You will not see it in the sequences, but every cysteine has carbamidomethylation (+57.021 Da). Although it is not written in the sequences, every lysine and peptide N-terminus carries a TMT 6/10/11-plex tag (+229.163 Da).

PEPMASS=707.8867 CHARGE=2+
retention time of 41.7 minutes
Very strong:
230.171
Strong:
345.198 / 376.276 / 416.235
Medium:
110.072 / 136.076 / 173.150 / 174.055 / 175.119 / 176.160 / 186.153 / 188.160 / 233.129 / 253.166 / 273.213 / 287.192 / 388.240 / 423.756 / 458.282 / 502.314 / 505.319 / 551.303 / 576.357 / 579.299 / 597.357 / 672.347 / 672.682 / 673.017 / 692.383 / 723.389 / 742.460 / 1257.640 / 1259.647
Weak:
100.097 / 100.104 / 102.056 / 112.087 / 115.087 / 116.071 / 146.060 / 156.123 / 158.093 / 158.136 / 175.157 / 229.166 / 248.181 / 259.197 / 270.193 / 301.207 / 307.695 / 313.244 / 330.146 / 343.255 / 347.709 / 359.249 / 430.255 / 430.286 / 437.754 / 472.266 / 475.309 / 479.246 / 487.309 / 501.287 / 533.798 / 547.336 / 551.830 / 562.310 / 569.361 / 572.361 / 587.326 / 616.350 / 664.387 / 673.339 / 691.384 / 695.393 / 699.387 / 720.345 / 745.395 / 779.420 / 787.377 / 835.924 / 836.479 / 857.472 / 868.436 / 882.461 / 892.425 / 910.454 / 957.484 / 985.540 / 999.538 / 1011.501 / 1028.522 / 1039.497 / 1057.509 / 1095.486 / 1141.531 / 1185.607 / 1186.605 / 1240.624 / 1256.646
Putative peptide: GEYIW[+31.9898]EK
Conf.: good, 90%
Modifications: dioxidation on W5 | Molecular formula: C60[13C]8H101N11[15N]2O19 | Theoretical neutral mass: 1413.7546 Da | Precursor mass error: +3.0 ppm | Matched intensity: 43% | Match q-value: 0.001 | Taxon: Mus musculus | Precursor neutral mass: 1413.759 Da | Stretches of unproven order: none
Interpreted peaks:
102.056,E immonium
136.076,Y immonium
230.171,cleaved tag
259.197,a1
287.192,b1
359.249,y1-NH3
376.276,y1
388.240,a2
416.235,b2
487.309,y2-H2O
505.319,y2
551.303,a3
579.299,b3
664.387,a4
692.383,b4
723.389,y3
836.479,y4
882.461,a5
910.454,b5
999.538,y5
1011.501,a6
1039.497,b6

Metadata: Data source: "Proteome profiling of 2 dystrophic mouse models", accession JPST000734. Source species: Mus musculus. Conditions of this sample: strain: C57BL/6 background; material: tibialis anterior muscle; health: mixed: healthy and Duchenne muscular dystrophy models; time: 16 weeks of age; multiplexed genotypes: wild type, mdx, mdx52 (3 mice each); fraction: IEF fraction 55. The sample was digested using trypsin. The measurements used Q Exactive as the mass spectrometer and HCD for fragmentation.